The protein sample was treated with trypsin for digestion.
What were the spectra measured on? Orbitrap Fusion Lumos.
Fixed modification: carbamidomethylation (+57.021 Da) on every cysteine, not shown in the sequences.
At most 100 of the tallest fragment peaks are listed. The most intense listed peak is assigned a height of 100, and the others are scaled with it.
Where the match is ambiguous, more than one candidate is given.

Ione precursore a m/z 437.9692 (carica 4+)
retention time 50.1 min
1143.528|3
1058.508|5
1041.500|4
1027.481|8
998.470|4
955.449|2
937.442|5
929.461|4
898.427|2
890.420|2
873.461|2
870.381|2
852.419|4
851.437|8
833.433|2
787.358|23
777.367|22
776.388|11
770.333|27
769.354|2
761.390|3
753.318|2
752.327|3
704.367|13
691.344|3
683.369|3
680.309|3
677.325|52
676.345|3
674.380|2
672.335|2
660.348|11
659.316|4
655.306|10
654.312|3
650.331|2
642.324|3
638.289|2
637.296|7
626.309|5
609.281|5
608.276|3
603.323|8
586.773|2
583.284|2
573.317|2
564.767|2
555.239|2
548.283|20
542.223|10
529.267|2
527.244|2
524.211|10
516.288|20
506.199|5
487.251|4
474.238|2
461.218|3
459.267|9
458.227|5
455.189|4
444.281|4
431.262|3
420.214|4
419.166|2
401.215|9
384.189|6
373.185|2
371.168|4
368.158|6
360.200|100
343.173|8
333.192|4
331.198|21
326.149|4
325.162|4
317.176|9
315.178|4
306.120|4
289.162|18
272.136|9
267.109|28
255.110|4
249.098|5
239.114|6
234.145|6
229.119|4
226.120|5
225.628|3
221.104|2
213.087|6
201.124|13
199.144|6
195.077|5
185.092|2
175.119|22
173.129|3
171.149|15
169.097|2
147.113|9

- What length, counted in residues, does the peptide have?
  It has 16 residues.

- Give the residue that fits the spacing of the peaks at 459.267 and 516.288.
  Between the peaks lies a gap of 57.021, matching glycine (G), for which the residue mass is 57.021.

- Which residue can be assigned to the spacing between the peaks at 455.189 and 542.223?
  For a gap of 87.034, the match is serine (S), with residue mass 87.032.

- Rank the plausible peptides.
  HETSSLDKFTSGVANR
Confidence in the match: confident, 99%

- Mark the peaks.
  360.200	y3
267.109	b2
770.333	b7
175.119	y1
516.288	y5
289.162	y2
201.124	SL internal
704.367	y7
655.306	b6
542.223	b5
524.211	b5-H2O
459.267	y4
272.136	y2-NH3
603.323	y6
343.173	y3-NH3
1027.481	b9-H2O
851.437	y8
637.296	b6-H2O
239.114	a2
368.158	b3
249.098	b2-H2O
455.189	b4
229.119	LD internal
173.129	SL-CO internal
752.327	b7-H2O
898.427	b8
564.767	b10-H2O(2+)
833.433	y8-H2O

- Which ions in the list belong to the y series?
  y1, y2, y3, y4, y5, y6, y7 and y8.

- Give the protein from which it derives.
  Glutamine synthetase (g.12758, A0A1B6FKB6, Cuerna arida), residues 335 to 350.